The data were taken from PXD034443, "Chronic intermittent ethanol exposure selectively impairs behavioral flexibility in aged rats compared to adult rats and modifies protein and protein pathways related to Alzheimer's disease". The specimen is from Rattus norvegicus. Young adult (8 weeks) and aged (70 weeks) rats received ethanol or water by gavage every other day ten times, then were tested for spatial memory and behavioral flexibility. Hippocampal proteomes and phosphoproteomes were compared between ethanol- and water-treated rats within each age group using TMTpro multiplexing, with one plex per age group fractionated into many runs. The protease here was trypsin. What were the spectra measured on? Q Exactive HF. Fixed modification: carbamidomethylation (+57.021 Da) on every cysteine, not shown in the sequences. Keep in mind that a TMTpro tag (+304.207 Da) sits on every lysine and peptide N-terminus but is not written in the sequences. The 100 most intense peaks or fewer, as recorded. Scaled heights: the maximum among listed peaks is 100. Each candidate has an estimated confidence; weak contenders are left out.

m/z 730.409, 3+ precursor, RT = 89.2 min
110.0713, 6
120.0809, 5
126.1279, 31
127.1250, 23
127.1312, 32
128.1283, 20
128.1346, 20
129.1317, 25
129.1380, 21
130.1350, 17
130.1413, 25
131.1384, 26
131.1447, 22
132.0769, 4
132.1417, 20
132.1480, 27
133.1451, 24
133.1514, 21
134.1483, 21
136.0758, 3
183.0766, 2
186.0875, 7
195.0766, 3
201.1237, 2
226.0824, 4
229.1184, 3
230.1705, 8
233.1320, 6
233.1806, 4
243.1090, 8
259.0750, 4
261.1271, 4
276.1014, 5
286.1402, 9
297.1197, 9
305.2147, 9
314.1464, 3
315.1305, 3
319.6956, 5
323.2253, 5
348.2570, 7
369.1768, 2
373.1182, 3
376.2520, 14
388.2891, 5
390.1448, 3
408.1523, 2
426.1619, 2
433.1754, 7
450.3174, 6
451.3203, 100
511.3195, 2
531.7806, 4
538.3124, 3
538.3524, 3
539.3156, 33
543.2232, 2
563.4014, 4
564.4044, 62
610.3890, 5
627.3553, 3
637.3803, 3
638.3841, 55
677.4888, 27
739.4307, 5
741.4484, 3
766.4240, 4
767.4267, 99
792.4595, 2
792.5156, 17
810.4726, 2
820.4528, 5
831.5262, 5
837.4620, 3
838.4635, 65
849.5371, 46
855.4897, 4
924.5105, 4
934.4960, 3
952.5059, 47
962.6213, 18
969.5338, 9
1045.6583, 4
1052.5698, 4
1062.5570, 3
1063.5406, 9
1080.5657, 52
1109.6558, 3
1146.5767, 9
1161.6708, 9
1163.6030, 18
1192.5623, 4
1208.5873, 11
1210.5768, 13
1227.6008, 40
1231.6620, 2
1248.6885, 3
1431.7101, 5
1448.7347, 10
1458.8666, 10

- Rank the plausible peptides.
  AYVEANQM[Oxidation]LGDLIK
Estimated confidence: 0.99

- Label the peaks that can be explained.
  451.3203 [y1], 767.4267 [b4], 838.4635 [b5], 564.4044 [y2], 638.3841 [b3], 1080.5657 [b7], 952.5059 [b6], 849.5371 [y5], 1227.6008 [b8], 539.3156 [b2], 127.1312 [reporter], 126.1279 [reporter], 677.4888 [y3], 132.1480 [reporter], 131.1384 [reporter], 129.1317 [reporter], 130.1413 [reporter], 133.1451 [reporter], 127.1250 [reporter], 131.1447 [reporter], 129.1380 [reporter], 133.1514 [reporter], 134.1483 [reporter], 128.1283 [reporter], 128.1346 [reporter], 132.1417 [reporter], 1163.6030 [b8-64], 962.6213 [y6], 130.1350 [reporter], 792.5156 [y4], 376.2520 [b1], 1210.5768 [b8-17], 1448.7347 [b11-64], 297.1197 [int(EAN-18)], 286.1402 [int(LGD)], 305.2147 [cleaved tag], 1063.5406 [b7-17], 243.1090 [int(NQ)], 433.1754 [int(M[Oxidation]LGD)], 186.0875 [int(AN)], 348.2570 [a1], 233.1320 [int(M[Oxidation]L-28)], 820.4528 [b5-18], 610.3890 [a3], 739.4307 [a4], 831.5262 [y5-18], 276.1014 [int(QM[Oxidation])], 924.5105 [a6], 261.1271 [int(M[Oxidation]L)], 1045.6583 [y7-64], 1052.5698 [a7], 390.1448 [int(NQM[Oxidation])], 314.1464 [int(ANQ)], 934.4960 [b6-18], 136.0758 [immonium Y], 1062.5570 [b7-18], 229.1184 [int(VE)], 315.1305 [int(EAN)], 1109.6558 [y7], 810.4726 [a5], 201.1237 [int(VE-28)], 511.3195 [a2]

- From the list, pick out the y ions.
  y1, y2, y3, y4, y5, y6 and y7.